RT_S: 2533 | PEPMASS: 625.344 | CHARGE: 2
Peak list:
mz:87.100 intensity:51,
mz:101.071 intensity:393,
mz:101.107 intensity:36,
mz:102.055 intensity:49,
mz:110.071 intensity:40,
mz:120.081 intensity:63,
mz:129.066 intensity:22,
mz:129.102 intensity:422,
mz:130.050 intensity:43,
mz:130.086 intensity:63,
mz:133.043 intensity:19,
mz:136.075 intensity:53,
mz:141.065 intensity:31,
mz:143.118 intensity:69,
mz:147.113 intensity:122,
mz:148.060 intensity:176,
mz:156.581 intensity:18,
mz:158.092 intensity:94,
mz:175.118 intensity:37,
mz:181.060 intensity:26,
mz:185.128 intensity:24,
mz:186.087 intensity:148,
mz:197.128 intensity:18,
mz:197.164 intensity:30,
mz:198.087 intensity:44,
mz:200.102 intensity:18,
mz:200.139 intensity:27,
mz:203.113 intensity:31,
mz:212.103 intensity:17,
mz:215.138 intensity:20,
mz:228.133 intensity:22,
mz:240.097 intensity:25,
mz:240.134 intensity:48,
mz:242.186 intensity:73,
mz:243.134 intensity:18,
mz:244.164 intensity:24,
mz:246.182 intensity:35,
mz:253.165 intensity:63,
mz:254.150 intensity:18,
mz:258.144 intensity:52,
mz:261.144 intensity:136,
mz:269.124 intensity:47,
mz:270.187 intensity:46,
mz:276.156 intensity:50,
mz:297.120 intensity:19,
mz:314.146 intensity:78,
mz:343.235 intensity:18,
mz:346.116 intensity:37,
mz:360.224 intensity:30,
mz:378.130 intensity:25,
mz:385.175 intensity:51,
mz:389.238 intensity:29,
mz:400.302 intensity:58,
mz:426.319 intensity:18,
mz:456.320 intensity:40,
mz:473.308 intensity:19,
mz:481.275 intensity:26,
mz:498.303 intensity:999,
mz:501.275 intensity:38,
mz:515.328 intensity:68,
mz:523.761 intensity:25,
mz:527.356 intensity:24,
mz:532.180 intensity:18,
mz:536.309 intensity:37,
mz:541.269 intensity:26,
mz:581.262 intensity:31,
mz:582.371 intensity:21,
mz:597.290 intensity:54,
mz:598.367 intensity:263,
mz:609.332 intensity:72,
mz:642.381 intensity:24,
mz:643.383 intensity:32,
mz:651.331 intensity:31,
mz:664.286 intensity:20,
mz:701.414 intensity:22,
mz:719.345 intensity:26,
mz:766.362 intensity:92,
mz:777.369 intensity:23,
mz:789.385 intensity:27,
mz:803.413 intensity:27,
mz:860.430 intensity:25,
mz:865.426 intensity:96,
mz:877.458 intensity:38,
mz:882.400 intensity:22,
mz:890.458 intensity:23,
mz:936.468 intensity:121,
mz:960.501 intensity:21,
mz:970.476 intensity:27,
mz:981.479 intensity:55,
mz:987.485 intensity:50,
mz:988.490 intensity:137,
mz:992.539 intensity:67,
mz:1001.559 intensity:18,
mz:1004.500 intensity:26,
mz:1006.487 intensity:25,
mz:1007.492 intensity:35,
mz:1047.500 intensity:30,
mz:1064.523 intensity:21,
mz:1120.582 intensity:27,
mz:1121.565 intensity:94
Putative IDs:
#1 KEYQDLLNVK 90%
PTMs: none
Monoisotopic mass: 1248.6714 Da
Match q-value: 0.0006
Protein match: Neurofilament light polypeptide (NEFL, P07196)
Peptide ends: one end was not made by the enzyme
Order taken from the database: Y3-Q4
Ion assignments:
147.113	y1+
246.182	y2+
360.224	y3+
473.308	y4+
701.414	y6+
992.539	y8+
1121.565	y9+
258.144	b2+
664.286	b5+
777.369	b6+
890.458	b7+
1004.500	b8+
129.102	y1-H2O+
130.086	y1-NH3+
240.134	b2-H2O+
987.485	b8-NH3+
101.107	a1+
101.071	imm Q
102.055	imm E
136.075	imm Y

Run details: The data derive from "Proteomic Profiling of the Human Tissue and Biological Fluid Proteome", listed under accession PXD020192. The biological source of the sample is Homo sapiens. The sample: material: medulla oblongata; clinical group: normal. The proteins had been digested by trypsin. MS2 spectra: HCD, acquired on Q Exactive HF.